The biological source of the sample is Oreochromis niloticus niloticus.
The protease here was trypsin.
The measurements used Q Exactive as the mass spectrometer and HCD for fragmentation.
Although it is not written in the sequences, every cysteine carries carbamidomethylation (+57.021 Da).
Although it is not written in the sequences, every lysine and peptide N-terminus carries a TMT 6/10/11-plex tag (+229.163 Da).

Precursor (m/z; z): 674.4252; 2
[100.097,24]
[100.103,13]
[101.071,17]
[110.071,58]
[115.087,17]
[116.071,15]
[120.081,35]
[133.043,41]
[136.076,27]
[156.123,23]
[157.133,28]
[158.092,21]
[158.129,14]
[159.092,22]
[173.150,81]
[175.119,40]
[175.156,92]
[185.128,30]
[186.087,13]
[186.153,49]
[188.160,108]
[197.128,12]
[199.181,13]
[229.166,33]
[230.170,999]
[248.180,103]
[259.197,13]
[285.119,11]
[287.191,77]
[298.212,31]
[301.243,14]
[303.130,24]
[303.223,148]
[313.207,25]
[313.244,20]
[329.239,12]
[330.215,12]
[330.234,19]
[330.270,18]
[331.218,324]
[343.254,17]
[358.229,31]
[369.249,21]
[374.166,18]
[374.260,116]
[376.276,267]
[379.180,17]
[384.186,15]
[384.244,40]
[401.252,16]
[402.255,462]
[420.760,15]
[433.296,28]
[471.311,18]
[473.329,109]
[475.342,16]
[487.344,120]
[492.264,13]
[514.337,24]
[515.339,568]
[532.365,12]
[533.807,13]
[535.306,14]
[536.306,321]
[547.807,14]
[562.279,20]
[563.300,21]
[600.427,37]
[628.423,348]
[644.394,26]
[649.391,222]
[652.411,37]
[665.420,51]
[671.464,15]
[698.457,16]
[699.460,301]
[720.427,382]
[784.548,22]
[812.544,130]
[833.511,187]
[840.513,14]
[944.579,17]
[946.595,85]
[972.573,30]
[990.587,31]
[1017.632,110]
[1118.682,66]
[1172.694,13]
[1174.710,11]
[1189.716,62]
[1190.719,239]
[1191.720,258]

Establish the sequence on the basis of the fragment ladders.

The precursor has m/z 674.4252 and charge 2+, which gives a neutral mass of 1346.836 Da.

y series read C-terminus first; origin at water plus a proton (19.018):
y1 376.276: +357.258 = K(+229.16)
y2 536.306: +160.030 = C(+57.02)
y3 649.391: +113.085 = L/I
y4 720.427: +71.036 = A
y5 833.511: +113.084 = L/I
y6 946.595: +113.084 = L/I
y7 1017.632: +71.037 = A
Delta mass, final y ion to intact peptide (MH+): 330.21 = T with the terminal +229.16

b ladder, starting at 1.007 for a proton, read from the N-terminus:
b1 331.218: +330.211 = T with the terminal +229.16
b2 402.255: +71.037 = A
b3 515.339: +113.084 = L/I
b4 628.423: +113.084 = L/I
b5 699.460: +71.037 = A
b6 812.544: +113.084 = L/I
b7 972.573: +160.029 = C(+57.02)
The gap from the last b ion to the whole peptide (MH+, less water) is 357.26, which corresponds to K(+229.16)

The matched sequence, TALIALCK, has a theoretical mass of 1346.836 Da. These steps cannot tell L from I.

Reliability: near certain, 99%
Marked peaks: cleaved tag 230.170, b3 515.339, b2 402.255, y4 720.427, b4 628.423, b1 331.218, y2 536.306, b5 699.460, y1 376.276, y3 649.391, y5 833.511, a1 303.223, b6 812.544, a3 487.344, a2 374.260, y7 1017.632, y6 946.595, precursor-H2O++ 665.420, Imm-C(cam) 133.043, b2-H2O 384.244, a4 600.427, int. ALI 298.212, int. AL 185.128, b7 972.573, int. AL-CO 157.133, a6 784.548, int. ALIA 369.249, a7 944.579, a5 671.464